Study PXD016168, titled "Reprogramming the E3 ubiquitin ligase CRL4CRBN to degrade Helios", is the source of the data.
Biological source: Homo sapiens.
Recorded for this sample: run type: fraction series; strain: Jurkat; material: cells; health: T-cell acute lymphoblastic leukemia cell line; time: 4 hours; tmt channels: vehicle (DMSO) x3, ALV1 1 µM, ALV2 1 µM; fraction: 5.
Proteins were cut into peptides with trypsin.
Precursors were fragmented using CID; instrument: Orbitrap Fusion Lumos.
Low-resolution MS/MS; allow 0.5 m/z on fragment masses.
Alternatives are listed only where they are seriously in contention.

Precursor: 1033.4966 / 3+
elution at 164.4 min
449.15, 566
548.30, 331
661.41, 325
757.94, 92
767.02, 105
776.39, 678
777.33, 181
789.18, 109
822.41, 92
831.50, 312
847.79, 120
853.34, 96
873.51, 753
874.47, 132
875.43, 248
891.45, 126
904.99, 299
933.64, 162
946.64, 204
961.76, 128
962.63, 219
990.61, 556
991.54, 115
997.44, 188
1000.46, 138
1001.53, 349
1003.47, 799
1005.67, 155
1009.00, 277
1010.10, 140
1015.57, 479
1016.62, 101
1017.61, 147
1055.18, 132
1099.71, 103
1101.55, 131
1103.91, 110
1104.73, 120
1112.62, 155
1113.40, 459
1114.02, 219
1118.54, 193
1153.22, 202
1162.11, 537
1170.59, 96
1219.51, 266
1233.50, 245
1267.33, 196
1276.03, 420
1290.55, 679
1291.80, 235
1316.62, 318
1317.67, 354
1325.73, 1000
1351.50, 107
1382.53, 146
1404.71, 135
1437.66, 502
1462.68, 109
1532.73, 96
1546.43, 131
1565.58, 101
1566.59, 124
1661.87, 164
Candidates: {"SELWK(tmt)PEAFSQEFGDQDVDLVNC(cam)R": "99%"}
Molecular formula: C133[13C]4H205N34[15N]O45S | Mass error: +0.8 ppm | Share of listed intensity explained: 73% | Bonds covered: 19 of 23 | Protein: Lysine-specific demethylase 3B (KDM3B, Q7LBC6) | Protein's organism: Homo sapiens | Residues the ladder does not order: S1-E2, L3-K5, P6-E7
Assignments: 1325.73 is b21²⁺ | 873.51 is b5 | 1290.55 is y11 | 776.39 is y6 | 449.15 is y3 | 990.61 is y8 | 1162.11 is b18²⁺ | 1437.66 is y12 | 1113.40 is y19²⁺ | 1276.03 is b20²⁺ | 1317.67 is b9 | 548.30 is y4 | 661.41 is y5 | 1316.62 is b21-H2O²⁺ | 831.50 is b12²⁺ | 904.99 is b13²⁺ | 1219.51 is b19²⁺ | 875.43 is y7 | 1233.50 is y10 | 1153.22 is b18-H2O²⁺ | 1267.33 is b20-H2O²⁺ | 1118.54 is y9 | 777.33 is y6 iso1 | 1661.87 is b12 | 933.64 is b14²⁺ | 1112.62 is b17²⁺ | 1382.53 is b22²⁺ | 1000.46 is y17²⁺ | 1404.71 is b10 | 1055.18 is b16²⁺ | 874.47 is b5 iso1 | 1101.55 is y9-NH3 | 961.76 is y22³⁺ | 891.45 is y15²⁺ | 1566.59 is y13 | 847.79 is y14²⁺ | 991.54 is y8 iso1 | 1462.68 is b23²⁺ | 767.02 is b11²⁺ | 1099.71 is b7 | 1170.59 is b8 | 1532.73 is b11 | 822.41 is b12-H2O²⁺